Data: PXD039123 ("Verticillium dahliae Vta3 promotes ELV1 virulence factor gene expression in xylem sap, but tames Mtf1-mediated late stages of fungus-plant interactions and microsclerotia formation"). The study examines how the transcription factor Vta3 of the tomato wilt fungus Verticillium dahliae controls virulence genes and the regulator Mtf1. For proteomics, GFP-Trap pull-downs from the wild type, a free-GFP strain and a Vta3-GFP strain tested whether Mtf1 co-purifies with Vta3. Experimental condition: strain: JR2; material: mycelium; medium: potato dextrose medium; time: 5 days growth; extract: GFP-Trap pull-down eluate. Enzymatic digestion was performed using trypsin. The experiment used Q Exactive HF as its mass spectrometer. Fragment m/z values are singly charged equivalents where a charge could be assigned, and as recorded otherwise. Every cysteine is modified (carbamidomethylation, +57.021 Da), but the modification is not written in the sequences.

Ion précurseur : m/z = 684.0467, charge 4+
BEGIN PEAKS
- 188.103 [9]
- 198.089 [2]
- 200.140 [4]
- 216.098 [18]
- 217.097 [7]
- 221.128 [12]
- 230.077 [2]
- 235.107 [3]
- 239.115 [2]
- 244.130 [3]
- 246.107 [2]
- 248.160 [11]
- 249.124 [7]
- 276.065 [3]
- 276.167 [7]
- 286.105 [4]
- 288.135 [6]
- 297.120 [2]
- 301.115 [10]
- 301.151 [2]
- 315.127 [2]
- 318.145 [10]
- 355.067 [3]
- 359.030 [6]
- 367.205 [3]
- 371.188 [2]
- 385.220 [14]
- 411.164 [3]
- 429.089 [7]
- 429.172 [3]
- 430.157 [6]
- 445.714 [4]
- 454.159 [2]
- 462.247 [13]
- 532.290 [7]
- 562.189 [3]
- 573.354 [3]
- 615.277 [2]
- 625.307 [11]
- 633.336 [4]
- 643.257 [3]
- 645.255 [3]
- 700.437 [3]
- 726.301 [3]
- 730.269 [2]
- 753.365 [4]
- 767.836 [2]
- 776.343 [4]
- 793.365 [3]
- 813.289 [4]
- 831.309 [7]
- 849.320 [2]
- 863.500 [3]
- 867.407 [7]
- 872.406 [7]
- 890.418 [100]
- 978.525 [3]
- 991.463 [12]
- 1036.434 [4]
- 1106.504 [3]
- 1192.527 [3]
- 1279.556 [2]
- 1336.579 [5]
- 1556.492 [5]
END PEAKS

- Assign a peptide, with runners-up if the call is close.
  #1 ANDCTWTFSVNTGSSNTPCTFHTK, 99%

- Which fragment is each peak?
  248.160	y2+
385.220	y3+
532.290	y4+
633.336	y5+
793.365	y6+
890.418	y7+
445.714	y7++
991.463	y8+
1192.527	y10+
1279.556	y11+
1336.579	y12+
776.343	y14++
301.115	b3+
562.189	b5+
849.320	b7+
367.205	y3-H2O+
872.406	y7-H2O+
767.836	y14-NH3++
730.269	b6-H2O+
831.309	b7-H2O+
188.103	NT-CO internal
198.089	NT-H2O internal
216.098	NT internal
217.097	FS-H2O internal
221.128	TF-CO internal
230.077	ND internal
235.107	FS internal
239.115	HT internal
246.107	TGS internal
249.124	TF internal
276.065	DC internal
288.135	TW internal
301.151	SVN internal